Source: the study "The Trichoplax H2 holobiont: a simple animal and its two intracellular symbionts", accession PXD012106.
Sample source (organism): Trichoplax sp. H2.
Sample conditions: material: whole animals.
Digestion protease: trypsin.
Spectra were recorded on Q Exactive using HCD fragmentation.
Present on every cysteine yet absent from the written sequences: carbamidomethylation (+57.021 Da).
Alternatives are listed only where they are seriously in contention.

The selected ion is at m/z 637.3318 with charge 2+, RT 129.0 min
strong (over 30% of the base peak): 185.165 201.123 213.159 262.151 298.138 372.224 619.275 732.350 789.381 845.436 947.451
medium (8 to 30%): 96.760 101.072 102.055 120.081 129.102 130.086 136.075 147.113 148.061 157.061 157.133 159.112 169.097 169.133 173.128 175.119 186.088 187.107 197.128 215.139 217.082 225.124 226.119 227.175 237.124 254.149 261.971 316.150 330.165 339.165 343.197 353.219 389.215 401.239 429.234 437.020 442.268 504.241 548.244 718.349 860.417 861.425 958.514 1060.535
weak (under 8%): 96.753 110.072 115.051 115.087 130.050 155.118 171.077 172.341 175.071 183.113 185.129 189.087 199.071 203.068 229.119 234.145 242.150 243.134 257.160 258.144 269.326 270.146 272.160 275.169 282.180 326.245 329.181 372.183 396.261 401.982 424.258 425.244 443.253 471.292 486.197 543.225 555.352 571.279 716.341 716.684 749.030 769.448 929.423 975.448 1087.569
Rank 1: VSEILLDDNQK
Estimated confidence: 0.90
Formula: C54H92N14O21; Error: -5.6 ppm; Matched intensity: 30%; Observed mass: 1272.649 Da; Residues the ladder does not order: V1-S2
Annotated peaks:
m/z 101.072: Imm-Q
m/z 102.055: Imm-E
m/z 129.102: y1-H2O+
m/z 130.086: y1-NH3+
m/z 147.113: y1+
m/z 159.112: a2+
m/z 169.097: b2-H2O+
m/z 187.107: b2+
m/z 257.160: y2-H2O+
m/z 258.144: y2-NH3+
m/z 275.169: y2+
m/z 298.138: b3-H2O+
m/z 316.150: b3+
m/z 330.165: internal SEI
m/z 372.183: y3-NH3+
m/z 389.215: y3+
m/z 401.239: a4+
m/z 429.234: b4+
m/z 443.253: internal SEIL
m/z 504.241: y4+
m/z 619.275: y5+
m/z 732.350: y6+
m/z 845.436: y7+
m/z 958.514: y8+
m/z 1087.569: y9+
Probably co-isolated: IVLSAAVANGDSR [z=2] - y1+ 175.119, b2+ 213.159, y2+ 262.151, b3+ 326.245, y5+ 548.244, b6+ 555.352, y7+ 718.349, y8+ 789.381, y9+ 860.417, y10+ 947.451, y11+ 1060.535